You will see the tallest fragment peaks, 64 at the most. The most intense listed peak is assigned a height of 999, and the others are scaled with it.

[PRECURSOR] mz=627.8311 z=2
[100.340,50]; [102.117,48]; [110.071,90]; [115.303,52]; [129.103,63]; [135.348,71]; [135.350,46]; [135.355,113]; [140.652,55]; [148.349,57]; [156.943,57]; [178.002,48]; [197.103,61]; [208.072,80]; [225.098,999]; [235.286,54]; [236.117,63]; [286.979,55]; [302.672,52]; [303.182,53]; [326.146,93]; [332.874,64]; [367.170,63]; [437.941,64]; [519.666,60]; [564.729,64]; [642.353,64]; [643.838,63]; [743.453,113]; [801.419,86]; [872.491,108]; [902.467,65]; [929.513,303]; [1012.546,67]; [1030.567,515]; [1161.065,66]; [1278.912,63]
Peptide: SHTGEAAAVRGAK
Probability: 90%
Modifications: none
Monoisotopic mass: 1253.6476 Da
Precursor mass error: +0.0 ppm
Cleavages seen: 4 of 12
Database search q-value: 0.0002
Ions assigned:
743.453  y8
872.491  y9 +E
929.513  y10 +G
1030.567  y11 +T
225.098  b2 +SH
326.146  b3 +T
129.103  y1-H2O
1012.546  y11-H2O
197.103  a2
110.071  imm(H)

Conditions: This one is from Mus musculus. Conditions of this sample: fraction: SAX fraction pH 11. Digestion was done with trypsin. Fragmentation type: HCD.